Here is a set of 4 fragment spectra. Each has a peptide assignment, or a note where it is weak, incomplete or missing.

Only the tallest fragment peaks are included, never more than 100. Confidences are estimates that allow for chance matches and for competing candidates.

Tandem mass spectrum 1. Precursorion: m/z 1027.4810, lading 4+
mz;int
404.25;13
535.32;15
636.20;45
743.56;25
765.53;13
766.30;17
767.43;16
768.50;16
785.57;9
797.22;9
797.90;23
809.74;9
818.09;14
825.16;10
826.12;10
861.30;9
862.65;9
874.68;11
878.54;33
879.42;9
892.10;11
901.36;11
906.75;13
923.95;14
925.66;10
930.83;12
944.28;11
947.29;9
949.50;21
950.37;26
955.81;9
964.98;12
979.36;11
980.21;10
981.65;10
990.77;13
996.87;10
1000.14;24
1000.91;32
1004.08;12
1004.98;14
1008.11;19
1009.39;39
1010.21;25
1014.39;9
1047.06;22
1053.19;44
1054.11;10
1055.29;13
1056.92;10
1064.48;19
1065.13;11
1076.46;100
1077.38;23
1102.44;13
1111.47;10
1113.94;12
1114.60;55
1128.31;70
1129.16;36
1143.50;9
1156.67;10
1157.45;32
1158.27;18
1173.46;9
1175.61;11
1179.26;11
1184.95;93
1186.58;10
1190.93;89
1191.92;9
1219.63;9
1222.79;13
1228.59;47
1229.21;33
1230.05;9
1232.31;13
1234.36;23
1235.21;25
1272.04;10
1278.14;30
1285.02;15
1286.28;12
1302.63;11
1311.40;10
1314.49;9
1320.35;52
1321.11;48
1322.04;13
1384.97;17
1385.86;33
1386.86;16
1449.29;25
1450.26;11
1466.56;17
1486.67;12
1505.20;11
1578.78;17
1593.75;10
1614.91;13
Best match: EAVDLEKPDAVEAVSVEESEKPDTAEEEEALETMEQK selected as M+3
Confidence: high
Bonds covered: 11 of 36
Explained peaks: 1076.46 (b30+++), 1190.93 (b33+++), 1128.31 (b21++), 1320.35 (b25++), 636.20 (y5), 878.54 (y7), 1449.29 (b27++), 1234.36 (b23++ or b34+++), 949.50 (y8), 1384.97 (b26++), 535.32 (y4), 765.53 (y6), 404.25 (y3), 785.57 (b7), 879.42 (y7 isotope)

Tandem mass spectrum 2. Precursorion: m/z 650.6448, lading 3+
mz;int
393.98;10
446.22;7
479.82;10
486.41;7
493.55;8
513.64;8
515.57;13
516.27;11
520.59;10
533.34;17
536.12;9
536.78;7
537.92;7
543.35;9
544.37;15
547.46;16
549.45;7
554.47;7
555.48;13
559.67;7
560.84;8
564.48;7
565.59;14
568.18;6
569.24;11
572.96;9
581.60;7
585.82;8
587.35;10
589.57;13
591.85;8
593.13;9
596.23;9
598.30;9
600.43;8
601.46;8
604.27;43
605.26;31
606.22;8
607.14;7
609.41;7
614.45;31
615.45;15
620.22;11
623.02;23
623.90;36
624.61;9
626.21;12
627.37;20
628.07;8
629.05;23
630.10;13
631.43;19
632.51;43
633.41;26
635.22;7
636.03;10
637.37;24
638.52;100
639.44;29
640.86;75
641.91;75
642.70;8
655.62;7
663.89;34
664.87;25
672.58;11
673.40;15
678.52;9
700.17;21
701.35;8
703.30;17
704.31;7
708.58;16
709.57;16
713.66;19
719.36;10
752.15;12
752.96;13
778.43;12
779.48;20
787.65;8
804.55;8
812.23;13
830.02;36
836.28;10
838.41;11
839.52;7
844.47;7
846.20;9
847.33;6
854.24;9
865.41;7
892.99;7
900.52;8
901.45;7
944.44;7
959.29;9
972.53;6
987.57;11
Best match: HVM(ox)WGNAFANTVASANNK selected as M+2
Confidence: fairly high
Bonds covered: 9 of 17
Explained peaks: 604.27 (y6), 663.89 (b12-H2O++), 614.45 (b11-H2O++), 627.37 (b5), 703.30 (y7), 533.34 (y5), 708.58 (b13++), 812.23 (b7), 752.15 (b14++), 572.96 (b10++), 959.29 (b8), 804.55 (y8), 844.47 (b16++), 446.22 (y4), 704.31 (y7 isotope)

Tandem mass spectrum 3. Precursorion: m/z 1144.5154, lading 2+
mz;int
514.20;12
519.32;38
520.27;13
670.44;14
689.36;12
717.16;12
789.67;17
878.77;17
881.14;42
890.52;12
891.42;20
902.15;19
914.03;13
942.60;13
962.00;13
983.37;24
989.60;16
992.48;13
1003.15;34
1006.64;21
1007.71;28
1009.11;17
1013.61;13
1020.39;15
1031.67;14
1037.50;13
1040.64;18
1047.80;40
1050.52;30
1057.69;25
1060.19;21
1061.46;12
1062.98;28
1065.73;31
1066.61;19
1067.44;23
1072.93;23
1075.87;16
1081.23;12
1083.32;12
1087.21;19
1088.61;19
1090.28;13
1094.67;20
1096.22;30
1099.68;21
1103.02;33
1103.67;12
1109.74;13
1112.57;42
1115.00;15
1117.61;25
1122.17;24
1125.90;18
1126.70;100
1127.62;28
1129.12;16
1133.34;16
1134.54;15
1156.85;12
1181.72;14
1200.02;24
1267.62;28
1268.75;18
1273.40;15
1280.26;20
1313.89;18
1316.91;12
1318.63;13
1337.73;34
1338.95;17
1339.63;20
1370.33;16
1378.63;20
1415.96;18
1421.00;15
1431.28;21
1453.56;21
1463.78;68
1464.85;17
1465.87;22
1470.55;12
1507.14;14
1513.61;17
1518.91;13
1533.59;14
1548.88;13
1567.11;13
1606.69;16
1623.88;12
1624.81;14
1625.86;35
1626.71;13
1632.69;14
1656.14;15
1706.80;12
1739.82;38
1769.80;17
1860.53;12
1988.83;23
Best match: GGASYIDC(cam)PVQM(ox)TSDGIAIC(cam)R selected as M+1
Confidence: medium
Explained peaks: 1463.78 (y13), 519.32 (y4), 1267.62 (y11), 1378.63 (b13-H2O), 891.42 (y8), 1087.21 (y19++), 1268.75 (y11 isotope), 1464.85 (y13 isotope), 1606.69 (y14-NH3), 1020.39 (b10), 1624.81 (y14 isotope), 520.27 (y4 isotope), 992.48 (y9), 1623.88 (y14), 689.36 (y6)

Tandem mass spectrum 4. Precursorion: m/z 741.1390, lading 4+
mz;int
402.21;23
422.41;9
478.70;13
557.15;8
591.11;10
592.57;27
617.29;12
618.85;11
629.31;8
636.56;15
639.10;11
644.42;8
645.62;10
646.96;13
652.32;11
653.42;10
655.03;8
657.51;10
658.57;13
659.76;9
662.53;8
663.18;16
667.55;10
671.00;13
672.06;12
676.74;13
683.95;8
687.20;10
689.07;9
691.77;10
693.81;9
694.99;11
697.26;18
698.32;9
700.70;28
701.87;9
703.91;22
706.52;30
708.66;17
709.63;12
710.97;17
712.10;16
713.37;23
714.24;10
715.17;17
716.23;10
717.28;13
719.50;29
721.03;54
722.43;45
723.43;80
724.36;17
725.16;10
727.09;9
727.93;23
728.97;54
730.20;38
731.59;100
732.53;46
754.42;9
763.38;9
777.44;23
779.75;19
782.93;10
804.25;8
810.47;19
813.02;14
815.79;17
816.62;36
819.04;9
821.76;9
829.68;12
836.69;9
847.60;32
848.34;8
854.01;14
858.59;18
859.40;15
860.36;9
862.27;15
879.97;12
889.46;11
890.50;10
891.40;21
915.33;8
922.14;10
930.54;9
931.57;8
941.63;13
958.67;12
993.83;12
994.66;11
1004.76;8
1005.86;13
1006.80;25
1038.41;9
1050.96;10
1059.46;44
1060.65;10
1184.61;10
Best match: AHIVPSTHIPVYIENTDNDINTIINR selected as M+2
Confidence: high
Bonds covered: 4 of 25
Explained peaks: 1059.46 (y18++ or b19++), 402.21 (y3), 715.17 (b13++), 958.67 (y8), 836.69 (b15++), 422.41 (b8++ or y7++)

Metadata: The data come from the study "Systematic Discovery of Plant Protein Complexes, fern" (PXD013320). Sample: Ceratopteris richardii. Native protein complexes of fern (Ceratopteris richardii) frond extract were separated by size exclusion chromatography to profile co-fractionating proteins. Runs are consecutive fractions of a single separation, with no treatment comparison. Digested with trypsin. Run on Orbitrap Fusion. Fragments were measured at unit resolution, so match them within 0.5 m/z.